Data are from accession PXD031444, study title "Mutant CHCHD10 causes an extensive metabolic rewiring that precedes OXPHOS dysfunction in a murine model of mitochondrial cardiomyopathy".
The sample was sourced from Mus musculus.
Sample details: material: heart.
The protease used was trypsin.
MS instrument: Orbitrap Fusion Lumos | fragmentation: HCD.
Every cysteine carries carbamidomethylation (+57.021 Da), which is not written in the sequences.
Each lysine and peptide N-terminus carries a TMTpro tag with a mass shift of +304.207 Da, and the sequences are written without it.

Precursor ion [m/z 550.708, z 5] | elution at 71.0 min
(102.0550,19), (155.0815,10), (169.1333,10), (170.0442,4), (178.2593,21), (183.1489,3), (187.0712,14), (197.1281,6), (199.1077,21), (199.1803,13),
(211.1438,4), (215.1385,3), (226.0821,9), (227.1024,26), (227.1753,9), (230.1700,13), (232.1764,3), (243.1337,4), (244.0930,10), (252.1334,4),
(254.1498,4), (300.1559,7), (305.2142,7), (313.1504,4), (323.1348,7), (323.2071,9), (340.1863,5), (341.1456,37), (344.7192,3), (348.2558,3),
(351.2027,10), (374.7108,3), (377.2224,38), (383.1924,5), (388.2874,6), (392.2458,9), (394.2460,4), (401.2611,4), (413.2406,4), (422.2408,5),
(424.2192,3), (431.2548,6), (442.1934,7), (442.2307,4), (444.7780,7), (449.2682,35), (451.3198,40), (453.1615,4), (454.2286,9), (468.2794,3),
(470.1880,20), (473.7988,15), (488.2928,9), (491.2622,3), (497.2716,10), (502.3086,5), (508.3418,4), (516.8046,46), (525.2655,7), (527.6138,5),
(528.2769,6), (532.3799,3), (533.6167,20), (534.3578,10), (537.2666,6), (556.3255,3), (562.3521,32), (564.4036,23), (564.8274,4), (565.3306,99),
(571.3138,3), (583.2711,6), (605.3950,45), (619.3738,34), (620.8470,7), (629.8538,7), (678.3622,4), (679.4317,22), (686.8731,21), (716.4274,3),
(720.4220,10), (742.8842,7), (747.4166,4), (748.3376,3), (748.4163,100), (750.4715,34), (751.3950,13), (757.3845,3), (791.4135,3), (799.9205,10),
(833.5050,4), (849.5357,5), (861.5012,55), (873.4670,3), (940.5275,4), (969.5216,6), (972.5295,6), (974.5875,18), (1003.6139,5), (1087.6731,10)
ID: SGLGELILPENEPGSSIM(+15.99)PGK, probability 0.90
Elemental formula: C108[13C]14H203N25[15N]4O39S
Calculated monoisotopic mass: 2748.4865 Da
Intensity explained: 42%
Bond coverage: 11 of 20
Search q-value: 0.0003
Source protein: Fumarate hydratase, mitochondrial (Fh, P97807)
Location: 348-368
Taxon: Mus musculus
Observed mass: 2748.504 Da
Order not shown by the fragments: P9-M18
Annotated peaks: 451.3198 = y(1)+; 508.3418 = y(2)+; 605.3950 = y(3)+; 392.2458 = b(1)+; 449.2682 = b(2)+; 562.3521 = b(3)+; 619.3738 = b(4)+; 748.4163 = b(5)+; 861.5012 = b(6)+; 974.5875 = b(7)+; 1087.6731 = b(8)+; 431.2548 = b(2)-H2O+; 534.3578 = a(3)+; 720.4220 = a(5)+; 833.5050 = a(6)+; 300.1559 = int LGE; 323.1348 = int PEN-H2O; 340.1863 = int LPE; 341.1456 = int PEN; 413.2406 = int LGEL; 442.2307 = int PGSSI; 454.2286 = int LPEN; 470.1880 = int PENE; 102.0550 = imm E; 305.2142 = tag ion